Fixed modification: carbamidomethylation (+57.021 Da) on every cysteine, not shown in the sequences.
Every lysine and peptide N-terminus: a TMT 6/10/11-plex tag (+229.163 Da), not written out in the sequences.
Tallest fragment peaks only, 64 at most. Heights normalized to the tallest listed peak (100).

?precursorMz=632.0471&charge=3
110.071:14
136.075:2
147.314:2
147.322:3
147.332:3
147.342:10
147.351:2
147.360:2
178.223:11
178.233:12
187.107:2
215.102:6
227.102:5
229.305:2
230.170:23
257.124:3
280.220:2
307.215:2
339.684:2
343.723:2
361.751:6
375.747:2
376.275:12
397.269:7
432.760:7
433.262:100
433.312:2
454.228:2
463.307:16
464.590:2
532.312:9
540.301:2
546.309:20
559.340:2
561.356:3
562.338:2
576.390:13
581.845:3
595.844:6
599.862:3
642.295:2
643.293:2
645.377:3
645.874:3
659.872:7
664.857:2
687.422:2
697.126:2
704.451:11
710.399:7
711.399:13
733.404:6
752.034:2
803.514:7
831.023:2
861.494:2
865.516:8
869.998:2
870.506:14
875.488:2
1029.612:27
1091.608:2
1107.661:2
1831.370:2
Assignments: imm. Y 136.075, int(PE) 227.102, tag ion 230.170, y4-H2O^2+ 343.723, b2^2+ 375.747, y1 376.275, b3^2+ 433.262, int(PEVQ) 454.228, y2 463.307, b5^2+ 546.309, y3 576.390, b6^2+ 595.844, b7^2+ 659.872, y4-NH3 687.422, y4 704.451, y5 803.514, b3 865.516, y7 1029.612, b5 1091.608
Match: KYDPEVQLSK
Confidence: almost certain
Mods: only the fixed ones
Elemental formula: C78[13C]12H147N16[15N]3O24
Matched intensity: 59%
Source protein: Dynein, axonemal, heavy chain 8 (Dnah8, F1MAM6)
Observed mass: 1893.119 Da

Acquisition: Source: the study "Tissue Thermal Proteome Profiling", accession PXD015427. The sample derives from Rattus norvegicus. Proteins were digested with trypsin. Acquired on Q Exactive with HCD.